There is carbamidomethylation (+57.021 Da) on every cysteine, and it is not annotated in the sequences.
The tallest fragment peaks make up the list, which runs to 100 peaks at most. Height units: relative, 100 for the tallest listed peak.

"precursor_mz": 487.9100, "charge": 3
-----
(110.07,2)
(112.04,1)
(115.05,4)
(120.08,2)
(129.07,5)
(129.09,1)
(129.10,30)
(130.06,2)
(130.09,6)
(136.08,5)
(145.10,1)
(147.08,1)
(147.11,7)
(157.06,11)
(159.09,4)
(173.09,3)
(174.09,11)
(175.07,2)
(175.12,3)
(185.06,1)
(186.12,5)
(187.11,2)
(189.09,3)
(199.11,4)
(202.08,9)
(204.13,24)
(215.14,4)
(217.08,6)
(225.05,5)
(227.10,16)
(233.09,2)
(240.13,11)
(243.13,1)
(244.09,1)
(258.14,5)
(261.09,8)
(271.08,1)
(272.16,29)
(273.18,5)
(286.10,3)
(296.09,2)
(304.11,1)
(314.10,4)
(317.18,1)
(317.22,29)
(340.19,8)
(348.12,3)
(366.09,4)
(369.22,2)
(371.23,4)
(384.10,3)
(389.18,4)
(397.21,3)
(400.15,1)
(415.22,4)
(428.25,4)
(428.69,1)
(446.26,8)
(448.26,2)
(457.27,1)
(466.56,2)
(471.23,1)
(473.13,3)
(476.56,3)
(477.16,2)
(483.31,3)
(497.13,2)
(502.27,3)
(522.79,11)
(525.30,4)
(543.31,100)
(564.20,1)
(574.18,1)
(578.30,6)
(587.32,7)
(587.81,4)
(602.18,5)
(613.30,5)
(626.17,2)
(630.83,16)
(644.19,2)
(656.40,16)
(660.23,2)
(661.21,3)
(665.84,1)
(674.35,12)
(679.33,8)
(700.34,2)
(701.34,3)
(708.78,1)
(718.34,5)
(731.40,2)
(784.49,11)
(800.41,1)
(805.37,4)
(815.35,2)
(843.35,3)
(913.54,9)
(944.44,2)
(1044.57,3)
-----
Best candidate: NSSEMEKIPEIGK [90%]
Elemental formula: C61H104N16O23S
Monoisotopic mass: 1460.7181 Da
Precursor error: -6.8 ppm
Intensity explained: 78%
Protein: C-type lectin domain family 12 member A (CLEC12A, Q5QGZ9)
Precursor neutral mass: 1460.708 Da
Assigned peaks: y1 (147.11); y2 (204.13); y3 (317.22); y4 (446.26); y5 (543.31); y5 2+ (272.16); y6 (656.40); y7 (784.49); y8 (913.54); y8 2+ (457.27); y9 (1044.57); y9 2+ (522.79); y10 2+ (587.32); y11 2+ (630.83); y12 2+ (674.35); b2 (202.08); y1-H2O (129.10); y1-NH3 (130.09); y2-H2O (186.12); y2-NH3 (187.11); y4-H2O (428.25); y5-H2O (525.30); y8-H2O 2+ (448.26); y10-H2O 2+ (578.30); y12-NH3 2+ (665.84); b2-NH3 (185.06); b4-H2O (400.15); b6-H2O (660.23); b6-NH3 (661.21); a2 (174.09); internal-SS-CO (147.08); internal-SS-H2O (157.06); internal-SS (175.07); internal-SE-CO (189.09); internal-PE-CO (199.11); internal-EI-CO (215.14); internal-SE (217.08); internal-PE (227.10); internal-EM-CO (233.09); internal-EK-H2O (240.13); internal-EI (243.13); internal-EK (258.14); internal-EM (261.09); internal-SSE-H2O (286.10); internal-SSE (304.11); internal-IPE (340.19); internal-SEM (348.12); internal-EKI (371.23); internal-MEK (389.18); internal-PEIG (397.21); internal-SEME (477.16); internal-MEKI (502.27)

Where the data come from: The sample comes from Homo sapiens. Fragmentation type: HCD.